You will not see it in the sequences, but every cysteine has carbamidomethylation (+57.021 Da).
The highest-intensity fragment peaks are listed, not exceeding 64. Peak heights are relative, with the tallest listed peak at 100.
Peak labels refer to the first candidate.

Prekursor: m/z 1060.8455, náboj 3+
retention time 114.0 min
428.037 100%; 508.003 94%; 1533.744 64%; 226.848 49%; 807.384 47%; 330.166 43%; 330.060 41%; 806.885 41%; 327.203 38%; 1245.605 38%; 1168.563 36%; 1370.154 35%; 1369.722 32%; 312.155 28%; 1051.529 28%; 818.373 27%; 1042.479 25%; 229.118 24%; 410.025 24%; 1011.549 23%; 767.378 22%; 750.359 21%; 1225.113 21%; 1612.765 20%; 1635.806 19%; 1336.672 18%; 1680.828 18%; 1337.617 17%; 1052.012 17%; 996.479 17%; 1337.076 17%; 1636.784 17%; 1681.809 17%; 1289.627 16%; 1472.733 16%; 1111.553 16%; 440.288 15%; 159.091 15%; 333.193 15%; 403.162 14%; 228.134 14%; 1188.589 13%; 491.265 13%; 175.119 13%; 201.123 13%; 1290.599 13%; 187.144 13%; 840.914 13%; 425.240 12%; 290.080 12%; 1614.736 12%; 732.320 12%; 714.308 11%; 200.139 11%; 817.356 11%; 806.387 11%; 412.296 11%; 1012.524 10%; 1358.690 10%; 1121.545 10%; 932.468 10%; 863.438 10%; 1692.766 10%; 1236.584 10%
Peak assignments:
159.091 imm(W)
201.123 a2
229.118 b2
312.155 b3-18
327.203 internal LNV
330.166 b3
333.193 y2
403.162 internal LCE
425.240 b4-18
491.265 y4
714.308 b6-18
732.320 b6
750.359 y6
863.438 y7
996.479 y17^2+
1051.529 y9
1111.553 y19^2+
1168.563 y20^2+
1188.589 y10
1225.113 y21^2+
1245.605 y11
1289.627 y22^2+
1358.690 y12
1472.733 y13
1635.806 y14
Candidates, best first: {"LDTLCELNVMEQVYNLGHSTIMQSAWK": "99%"}
Mods: only the fixed ones
Molecular formula: C138H218N36O44S3
Protein match: Carbonic anhydrase 2 (can, P61517)
Neutral mass: 3179.515 Da

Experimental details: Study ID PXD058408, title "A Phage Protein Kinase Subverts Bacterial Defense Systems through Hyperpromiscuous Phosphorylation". Sample organism: Escherichia coli. Recorded for this sample: material: cells. Protease used: trypsin. The data were collected using HCD fragmentation.